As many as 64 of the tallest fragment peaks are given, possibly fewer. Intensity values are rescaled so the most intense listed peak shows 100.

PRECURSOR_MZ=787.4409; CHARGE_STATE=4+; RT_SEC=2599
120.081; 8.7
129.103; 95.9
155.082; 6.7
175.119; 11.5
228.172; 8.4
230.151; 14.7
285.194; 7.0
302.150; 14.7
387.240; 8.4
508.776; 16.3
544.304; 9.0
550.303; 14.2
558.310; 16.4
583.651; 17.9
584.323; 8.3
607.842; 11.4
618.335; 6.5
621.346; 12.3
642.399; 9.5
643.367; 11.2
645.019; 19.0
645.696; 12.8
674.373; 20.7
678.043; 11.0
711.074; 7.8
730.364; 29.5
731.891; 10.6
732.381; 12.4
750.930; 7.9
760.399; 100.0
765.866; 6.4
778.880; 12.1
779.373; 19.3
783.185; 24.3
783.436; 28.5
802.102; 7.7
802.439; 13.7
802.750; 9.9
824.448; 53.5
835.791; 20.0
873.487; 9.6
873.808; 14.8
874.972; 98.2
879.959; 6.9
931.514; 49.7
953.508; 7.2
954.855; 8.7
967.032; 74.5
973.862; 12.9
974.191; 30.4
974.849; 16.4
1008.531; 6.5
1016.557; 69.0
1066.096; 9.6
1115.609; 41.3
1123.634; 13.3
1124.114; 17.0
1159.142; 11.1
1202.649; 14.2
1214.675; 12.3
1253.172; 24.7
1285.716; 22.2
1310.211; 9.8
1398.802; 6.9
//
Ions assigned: 760.399 -> y13++, 874.972 -> y15++, 967.032 -> y17++, 1016.557 -> b10, 824.448 -> y14++, 931.514 -> y16++, 1115.609 -> b11, 974.191 -> y27+++ isotope, 783.436 -> precursor-NH3++++ isotope, 1253.172 -> y23++, 783.185 -> precursor-NH3++++, 1285.716 -> b13, 674.373 -> y11++, 835.791 -> y23+++, 645.019 -> y17+++, 583.651 -> y15+++, 558.310 -> b11++, 508.776 -> b10++, 230.151 -> internal-TK, 302.150 -> internal-GPF, 550.303 -> y4, 1202.649 -> y22++, 802.439 -> y22+++ isotope, 973.862 -> y27+++, 1214.675 -> b12, 621.346 -> y16+++, 175.119 -> y1, 607.842 -> b12++, 643.367 -> b13++, 1159.142 -> y21++, 678.043 -> y18+++, 731.891 -> y12++, 873.487 -> y24+++, 1066.096 -> y19++, 642.399 -> b6, 120.081 -> imm. F, 954.855 -> y26+++, 228.172 -> b2, 711.074 -> y19+++, 802.102 -> y22+++, 285.194 -> b3, 1398.802 -> b14, 155.082 -> internal-GP
Candidates, best first:
#1 KVGPFLTSADVVAITKGDIISQAEREVFR (99%)
Molecular formula: C141H232N38O43
Precursor mass error: +6.6 ppm
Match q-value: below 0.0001
Species: Methanococcus maripaludis
Observed mass: 3145.734 Da
Stretches of unproven order: K1-V2, P4-F5, A9-D10, I19-R25, E26-F28

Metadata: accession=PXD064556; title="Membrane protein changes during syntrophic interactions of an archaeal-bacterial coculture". Organisms in this study: Nitratidesulfovibrio vulgaris str. Hildenborough and Methanococcus maripaludis S2. The sample: treatment: monoculture; material: whole cells; medium: CCMA medium, anaerobic, 37 °C; time: stationary phase. Enzyme used for proteolysis: trypsin. The mass spectrometer used was Orbitrap Exploris 480, with HCD as the fragmentation method.